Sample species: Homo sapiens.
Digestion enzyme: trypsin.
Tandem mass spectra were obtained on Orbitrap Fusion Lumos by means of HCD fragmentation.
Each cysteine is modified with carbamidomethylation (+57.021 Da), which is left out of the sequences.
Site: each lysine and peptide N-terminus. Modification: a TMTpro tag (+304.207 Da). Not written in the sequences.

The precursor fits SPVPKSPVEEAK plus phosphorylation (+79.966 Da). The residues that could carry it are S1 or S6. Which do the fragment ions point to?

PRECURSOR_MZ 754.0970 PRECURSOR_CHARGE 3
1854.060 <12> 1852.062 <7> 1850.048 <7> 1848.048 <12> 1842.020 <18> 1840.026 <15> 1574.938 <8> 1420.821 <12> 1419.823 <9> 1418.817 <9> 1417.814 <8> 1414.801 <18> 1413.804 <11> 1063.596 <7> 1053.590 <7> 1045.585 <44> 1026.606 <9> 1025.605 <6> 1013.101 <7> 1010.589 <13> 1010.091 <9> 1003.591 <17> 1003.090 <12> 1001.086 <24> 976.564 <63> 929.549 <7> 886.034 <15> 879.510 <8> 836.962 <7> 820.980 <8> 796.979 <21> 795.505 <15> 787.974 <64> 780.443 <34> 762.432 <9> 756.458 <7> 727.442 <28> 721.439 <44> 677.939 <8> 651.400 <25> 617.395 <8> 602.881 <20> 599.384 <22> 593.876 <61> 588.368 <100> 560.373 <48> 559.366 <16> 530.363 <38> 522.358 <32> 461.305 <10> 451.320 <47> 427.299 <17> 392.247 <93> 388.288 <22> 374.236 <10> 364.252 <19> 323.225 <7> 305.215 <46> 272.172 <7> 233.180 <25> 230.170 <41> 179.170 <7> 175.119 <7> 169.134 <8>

The modification must be on S6, not on S1, to fit b1 at 392.247, b5^2 at 559.366 and b3 at 588.368. It sits on S6: SPVPKS[Phospho]PVEEAK.

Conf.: very strong, 99%
Assigned peaks:
588.368	b3
392.247	b1
787.974	y9-H3PO4^2
976.564	y6
593.876	b6-H3PO4^2
560.373	a3
451.320	y1
305.215	intact tag
1045.585	y7-H3PO4
721.439	p-H3PO4^3
530.363	int PK
780.443	y4
522.358	y2
651.400	y3
364.252	a1
559.366	b5^2
886.034	y11-H3PO4^2
461.305	a2
762.432	y4-H2O
820.980	b10-H3PO4^2
1574.938	y9-H3PO4
879.510	y5
756.458	b9-H3PO4^2
836.962	y9^2